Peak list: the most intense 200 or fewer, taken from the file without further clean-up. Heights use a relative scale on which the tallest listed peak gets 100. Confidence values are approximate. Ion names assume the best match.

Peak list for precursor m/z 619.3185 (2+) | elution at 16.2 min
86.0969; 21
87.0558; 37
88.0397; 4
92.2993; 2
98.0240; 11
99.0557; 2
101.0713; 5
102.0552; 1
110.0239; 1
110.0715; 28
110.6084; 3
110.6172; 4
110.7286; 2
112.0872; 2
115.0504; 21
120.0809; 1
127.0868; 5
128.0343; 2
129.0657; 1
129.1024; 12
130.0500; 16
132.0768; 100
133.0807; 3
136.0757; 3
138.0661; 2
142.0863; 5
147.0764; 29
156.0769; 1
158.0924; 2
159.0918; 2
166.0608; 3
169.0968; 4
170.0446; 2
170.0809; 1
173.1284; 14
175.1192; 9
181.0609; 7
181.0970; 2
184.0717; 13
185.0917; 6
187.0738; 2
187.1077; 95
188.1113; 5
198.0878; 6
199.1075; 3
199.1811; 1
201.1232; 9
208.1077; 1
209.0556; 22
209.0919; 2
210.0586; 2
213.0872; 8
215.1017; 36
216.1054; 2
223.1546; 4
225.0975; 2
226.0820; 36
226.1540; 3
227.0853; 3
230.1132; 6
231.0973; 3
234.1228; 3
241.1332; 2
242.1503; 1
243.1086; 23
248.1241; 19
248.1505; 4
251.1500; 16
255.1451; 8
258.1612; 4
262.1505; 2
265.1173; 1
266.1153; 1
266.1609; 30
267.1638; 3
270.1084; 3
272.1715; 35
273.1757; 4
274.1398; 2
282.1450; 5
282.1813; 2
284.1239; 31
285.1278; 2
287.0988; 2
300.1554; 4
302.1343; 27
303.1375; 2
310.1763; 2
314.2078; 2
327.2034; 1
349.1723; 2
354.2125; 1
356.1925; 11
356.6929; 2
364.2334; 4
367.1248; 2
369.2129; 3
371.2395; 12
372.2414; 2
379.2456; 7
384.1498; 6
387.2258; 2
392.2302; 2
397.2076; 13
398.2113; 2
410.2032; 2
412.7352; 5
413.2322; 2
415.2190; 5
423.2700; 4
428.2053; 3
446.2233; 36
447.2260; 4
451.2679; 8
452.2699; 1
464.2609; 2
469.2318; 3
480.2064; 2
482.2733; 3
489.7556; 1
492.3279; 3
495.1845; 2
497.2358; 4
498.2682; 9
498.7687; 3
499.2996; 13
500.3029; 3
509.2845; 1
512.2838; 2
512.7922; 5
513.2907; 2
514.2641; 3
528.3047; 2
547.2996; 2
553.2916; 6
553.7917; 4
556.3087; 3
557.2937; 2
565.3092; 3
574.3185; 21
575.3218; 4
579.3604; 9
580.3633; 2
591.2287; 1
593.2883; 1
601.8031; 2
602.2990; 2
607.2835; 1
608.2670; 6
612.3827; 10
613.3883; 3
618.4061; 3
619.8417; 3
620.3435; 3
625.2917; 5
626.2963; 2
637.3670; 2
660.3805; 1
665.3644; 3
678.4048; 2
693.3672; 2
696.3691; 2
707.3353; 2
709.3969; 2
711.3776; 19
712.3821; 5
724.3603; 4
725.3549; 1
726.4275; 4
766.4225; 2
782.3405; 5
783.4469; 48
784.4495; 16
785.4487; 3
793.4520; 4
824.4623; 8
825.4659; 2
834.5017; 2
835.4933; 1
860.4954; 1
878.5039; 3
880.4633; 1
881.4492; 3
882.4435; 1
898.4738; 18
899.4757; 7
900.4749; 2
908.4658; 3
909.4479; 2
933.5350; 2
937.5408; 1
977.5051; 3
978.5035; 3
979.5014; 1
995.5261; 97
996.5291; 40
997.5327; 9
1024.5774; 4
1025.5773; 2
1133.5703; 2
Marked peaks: 86.0969 -> immonium L/I, 87.0558 -> a1, 88.0397 -> immonium D, 101.0713 -> immonium Q, 112.0872 -> immonium R-NH3, 158.0924 -> y1-NH3, 175.1192 -> y1, 225.0975 -> b2-H2O, 226.0820 -> b2-NH3, 227.0853 -> b2-NH3 iso1, 243.1086 -> b2, 255.1451 -> y2-NH3, 270.1084 -> int. PDG, 272.1715 -> y2, 273.1757 -> y2 iso1, 287.0988 -> int. DGN, 354.2125 -> y3-NH3, 356.1925 -> int. NLQ, 371.2395 -> y3, 372.2414 -> y3 iso1, 384.1498 -> int. PDGN, 392.2302 -> y7++, 482.2733 -> y4-NH3, 489.7556 -> y9-NH3++, 495.1845 -> b5-NH3, 497.2358 -> int. PDGNL, 498.2682 -> y9++, 498.7687 -> y9++ iso1, 499.2996 -> y4, 500.3029 -> y4 iso1, 553.2916 -> y10-H2O++, 553.7917 -> y10-H2O++ iso1, 612.3827 -> y5, 613.3883 -> y5 iso1, 625.2917 -> int. PDGNLQ, 626.2963 -> int. PDGNLQ iso1, 709.3969 -> y6-NH3, 726.4275 -> y6, 766.4225 -> y7-NH3, 783.4469 -> y7, 784.4495 -> y7 iso1, 785.4487 -> y7 iso2, 880.4633 -> y8-H2O, 881.4492 -> y8-NH3, 898.4738 -> y8, 899.4757 -> y8 iso1, 900.4749 -> y8 iso2, 978.5035 -> y9-NH3, 979.5014 -> y9-NH3 iso1, 995.5261 -> y9, 996.5291 -> y9 iso1, 997.5327 -> y9 iso2
Possible sequences:
#1 NQPDGNLQVPR (confidence 99%)
Modifications: none; Monoisotopic mass: 1236.6211 Da; Precursor mass error: +1.1 ppm; Explained intensity: 36%; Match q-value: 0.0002; Observed mass: 1236.622 Da

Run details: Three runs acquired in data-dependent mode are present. The digestion used trypsin. Spectra were acquired by HCD fragmentation.